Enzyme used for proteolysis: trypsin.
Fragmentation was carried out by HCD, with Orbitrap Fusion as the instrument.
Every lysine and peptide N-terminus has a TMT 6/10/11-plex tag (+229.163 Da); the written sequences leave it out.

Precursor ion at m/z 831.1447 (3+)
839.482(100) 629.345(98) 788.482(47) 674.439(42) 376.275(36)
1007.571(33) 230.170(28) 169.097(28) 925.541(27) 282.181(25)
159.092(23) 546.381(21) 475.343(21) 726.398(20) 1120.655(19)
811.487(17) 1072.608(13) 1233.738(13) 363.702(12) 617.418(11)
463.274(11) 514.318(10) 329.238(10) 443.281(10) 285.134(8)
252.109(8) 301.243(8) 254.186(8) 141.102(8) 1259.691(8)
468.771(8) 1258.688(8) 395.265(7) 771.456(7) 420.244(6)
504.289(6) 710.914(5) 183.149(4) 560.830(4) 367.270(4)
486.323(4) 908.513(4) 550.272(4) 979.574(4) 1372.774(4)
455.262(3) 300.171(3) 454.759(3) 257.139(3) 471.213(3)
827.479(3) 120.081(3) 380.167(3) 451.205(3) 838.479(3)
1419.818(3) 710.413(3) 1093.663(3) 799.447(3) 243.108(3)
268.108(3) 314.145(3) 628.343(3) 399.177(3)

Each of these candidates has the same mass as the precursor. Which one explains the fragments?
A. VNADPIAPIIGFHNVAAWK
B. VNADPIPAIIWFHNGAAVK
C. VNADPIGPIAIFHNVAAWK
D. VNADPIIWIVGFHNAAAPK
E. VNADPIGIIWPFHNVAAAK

Candidate B, VNADPIPAIIWFHNGAAVK.

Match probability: 99%
Fragment annotation:
839.482 → b_6
629.345 → b_4
788.482 → y_6
674.439 → y_5
376.275 → y_1
1007.571 → b_8
230.170 → tag ion
169.097 → int PA
925.541 → y_7
282.181 → int IPA
159.092 → Imm-W
546.381 → y_3
475.343 → y_2
726.398 → b_5
1120.655 → b_9
811.487 → a_6
1072.608 → y_8
1233.738 → b_10
617.418 → y_4
463.274 → y_7++
514.318 → b_3
329.238 → b_1
443.281 → b_2
285.134 → int FH
252.109 → int HN
301.243 → a_1
141.102 → int PA-CO
1259.691 → y_9 13C
1258.688 → y_9
395.265 → int IPAI
771.456 → y_6-NH3
486.323 → a_3
908.513 → y_7-NH3
979.574 → a_8
455.262 → y_7-NH3++ 13C
300.171 → int IW
454.759 → y_7-NH3++
257.139 → int FH-CO
471.213 → int WFH
120.081 → Imm-F
380.167 → int HNGA
1419.818 → b_11
243.108 → int NGA
314.145 → int NGAA
399.177 → int FHN